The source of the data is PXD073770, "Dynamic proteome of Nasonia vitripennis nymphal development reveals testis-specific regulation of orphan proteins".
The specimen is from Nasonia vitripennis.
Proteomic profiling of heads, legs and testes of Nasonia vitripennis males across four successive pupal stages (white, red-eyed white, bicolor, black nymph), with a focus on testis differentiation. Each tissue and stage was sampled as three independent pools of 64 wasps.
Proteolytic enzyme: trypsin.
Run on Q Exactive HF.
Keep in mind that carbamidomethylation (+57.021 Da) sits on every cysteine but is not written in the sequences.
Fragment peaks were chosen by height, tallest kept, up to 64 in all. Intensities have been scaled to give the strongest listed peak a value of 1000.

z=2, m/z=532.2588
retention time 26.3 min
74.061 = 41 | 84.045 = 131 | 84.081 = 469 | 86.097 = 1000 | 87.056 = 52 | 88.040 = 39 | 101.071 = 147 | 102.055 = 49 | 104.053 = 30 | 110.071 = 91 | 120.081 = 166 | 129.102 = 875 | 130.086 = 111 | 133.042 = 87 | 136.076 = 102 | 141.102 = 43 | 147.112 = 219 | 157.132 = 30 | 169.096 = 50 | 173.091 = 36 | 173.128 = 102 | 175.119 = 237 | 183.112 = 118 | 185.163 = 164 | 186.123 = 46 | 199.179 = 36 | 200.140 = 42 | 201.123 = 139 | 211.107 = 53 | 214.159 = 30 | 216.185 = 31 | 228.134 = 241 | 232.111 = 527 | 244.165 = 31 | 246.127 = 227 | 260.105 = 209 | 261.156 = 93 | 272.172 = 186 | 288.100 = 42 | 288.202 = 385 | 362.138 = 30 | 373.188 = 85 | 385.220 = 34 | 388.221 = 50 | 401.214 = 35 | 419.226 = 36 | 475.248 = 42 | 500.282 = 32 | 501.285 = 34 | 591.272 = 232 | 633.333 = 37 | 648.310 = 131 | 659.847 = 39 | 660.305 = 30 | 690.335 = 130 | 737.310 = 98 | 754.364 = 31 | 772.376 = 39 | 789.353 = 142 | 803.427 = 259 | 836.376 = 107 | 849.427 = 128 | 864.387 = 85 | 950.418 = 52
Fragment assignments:
m/z 84.081: immonium K-NH3
m/z 86.097: immonium L/I
m/z 87.056: immonium N
m/z 88.040: immonium D
m/z 104.053: immonium M
m/z 129.102: y1-H2O
m/z 130.086: y1-NH3
m/z 147.112: y1
m/z 200.140: a2
m/z 211.107: b2-NH3
m/z 228.134: b2
m/z 261.156: y2
m/z 362.138: int(VDM(ox))
m/z 475.248: y4
m/z 737.310: y6
m/z 772.376: y7-CH4SO
m/z 836.376: y7
m/z 950.418: y8
Putative peptide: INVDM(ox)VDNK
Est. probability: 99%
Modifications: oxidation on M5
Chemical formula: C43H74N12O17S
Calculated mass: 1062.5016 Da
Precursor error: +1.4 ppm
Cleavages seen: 6 of 8
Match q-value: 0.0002
Precursor neutral mass: 1062.503 Da
Residues the ladder does not order: D4-M5, V6-D7
Probably co-isolated: CVLVGDGGTGK (2+), giving b2 260.105, b3 373.188, y5 419.226, y7 591.272, y8 690.335, y9 803.427